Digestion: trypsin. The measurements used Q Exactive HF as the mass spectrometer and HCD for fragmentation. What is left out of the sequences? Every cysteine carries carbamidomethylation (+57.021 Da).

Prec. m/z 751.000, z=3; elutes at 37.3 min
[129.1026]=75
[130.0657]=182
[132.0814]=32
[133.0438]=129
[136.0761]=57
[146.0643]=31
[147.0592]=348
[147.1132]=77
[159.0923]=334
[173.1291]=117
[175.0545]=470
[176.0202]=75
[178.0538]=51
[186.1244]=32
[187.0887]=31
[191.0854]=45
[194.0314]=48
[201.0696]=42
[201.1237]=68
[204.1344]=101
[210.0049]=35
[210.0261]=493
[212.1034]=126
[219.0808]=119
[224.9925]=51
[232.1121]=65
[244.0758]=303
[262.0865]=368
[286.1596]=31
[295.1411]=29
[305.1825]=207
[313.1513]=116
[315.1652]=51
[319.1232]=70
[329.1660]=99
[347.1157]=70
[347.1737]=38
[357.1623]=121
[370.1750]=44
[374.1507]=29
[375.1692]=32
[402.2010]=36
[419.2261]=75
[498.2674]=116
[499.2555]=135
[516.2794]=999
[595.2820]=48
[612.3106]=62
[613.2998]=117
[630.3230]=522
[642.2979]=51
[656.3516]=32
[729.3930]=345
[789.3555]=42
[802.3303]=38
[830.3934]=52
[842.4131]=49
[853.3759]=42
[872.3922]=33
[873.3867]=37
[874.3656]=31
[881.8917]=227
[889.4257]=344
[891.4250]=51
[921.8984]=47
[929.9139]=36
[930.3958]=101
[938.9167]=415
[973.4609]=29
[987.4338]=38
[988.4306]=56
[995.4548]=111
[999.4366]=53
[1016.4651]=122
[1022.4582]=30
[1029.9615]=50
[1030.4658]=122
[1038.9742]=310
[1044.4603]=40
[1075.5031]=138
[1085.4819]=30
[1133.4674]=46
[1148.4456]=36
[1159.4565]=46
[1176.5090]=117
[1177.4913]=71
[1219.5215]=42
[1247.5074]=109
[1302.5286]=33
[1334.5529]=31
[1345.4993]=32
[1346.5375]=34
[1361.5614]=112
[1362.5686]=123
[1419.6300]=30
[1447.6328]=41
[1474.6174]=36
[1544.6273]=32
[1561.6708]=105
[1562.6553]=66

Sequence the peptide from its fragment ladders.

Precursor m/z = 751.000, charge = 3+, neutral mass = 2249.978 Da.

y ladder from the C-terminus, baseline water + proton = 19.018:
y1 147.1132: +128.0954 = K
y2 204.1344: +57.0212 = G
y3 305.1825: +101.0481 = T
y4 419.2261: +114.0436 = N
y5 516.2794: +97.0533 = P
y6 630.3230: +114.0436 = N
y7 729.3930: +99.0700 = V
y8 889.4257: +160.0327 = C(+57.02)
y9 1075.5031: +186.0774 = W
Beyond the last y ion, up to the whole peptide (MH+): 1175.48 = a gap of unknown composition

b series, N-terminal end first, starting from the mass of a proton (1.007):
b 175.0545: +174.0472 = maybe S + S
b 262.0865: +87.0320 = S
b 375.1692: +113.0827 = L/I
b 830.3934: +455.2242 = a gap of unknown composition
b 1016.4651: +186.0717 = possibly W, or A + D, or E + G
b 1362.5686: +346.1035 = possibly C(+57.02) + W

b 1016.4651 plus y 1075.5031 differs from the neutral mass plus two protons by 160.02 = C(+57.02)

That gives [174.0472 Da]SL[455.2242 Da][186.0717 Da]CWCVNPNTGK; these steps do not settle the rest. Read L as L or I.

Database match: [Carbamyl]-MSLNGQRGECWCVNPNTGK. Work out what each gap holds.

The gap of 174.0472 is [Carbamyl]-M, calculated 174.046.
The gap of 455.2242 is NGQR, calculated 455.224.
The gap of 186.0717 is GE, calculated 186.064.
Its calculated mass is 2249.973 Da, and the precursor gives 2249.978.

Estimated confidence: strong
Explained peaks: 147.1132 is y1+, 204.1344 is y2+, 305.1825 is y3+, 419.2261 is y4+, 516.2794 is y5+, 630.3230 is y6+, 729.3930 is y7+, 889.4257 is y8+, 1075.5031 is y9+, 789.3555 is y13++, 853.3759 is y14++, 881.8917 is y15++, 938.9167 is y16++, 995.4548 is y17++, 1038.9742 is y18++, 175.0545 is b1+, 262.0865 is b2+, 375.1692 is b3+, 830.3934 is b7+, 1016.4651 is b9+, 1362.5686 is b11+, 129.1026 is y1-H2O+, 186.1244 is y2-H2O+, 402.2010 is y4-NH3+, 498.2674 is y5-H2O+, 499.2555 is y5-NH3+, 612.3106 is y6-H2O+, 613.2998 is y6-NH3+, 872.3922 is y8-NH3+, 873.3867 is y15-NH3++, 929.9139 is y16-H2O++, 930.3958 is y16-NH3++, 1029.9615 is y18-H2O++, 1030.4658 is y18-NH3++, 244.0758 is b2-H2O+, 357.1623 is b3-H2O+, 999.4366 is b9-NH3+, 1159.4565 is b10-NH3+, 802.3303 is b13-H2O++, 147.0592 is a1+, 347.1737 is a3+, 173.1291 is int SL-CO, 201.1237 is int SL, 212.1034 is int NP, 295.1411 is int PNT-H2O, 313.1513 is int PNT, 315.1652 is int SLN, 319.1232 is int CW-CO, 347.1157 is int CW, 370.1750 is int PNTG, 374.1507 is int CVN, 133.0438 is immonium C(cam), 159.0923 is immonium W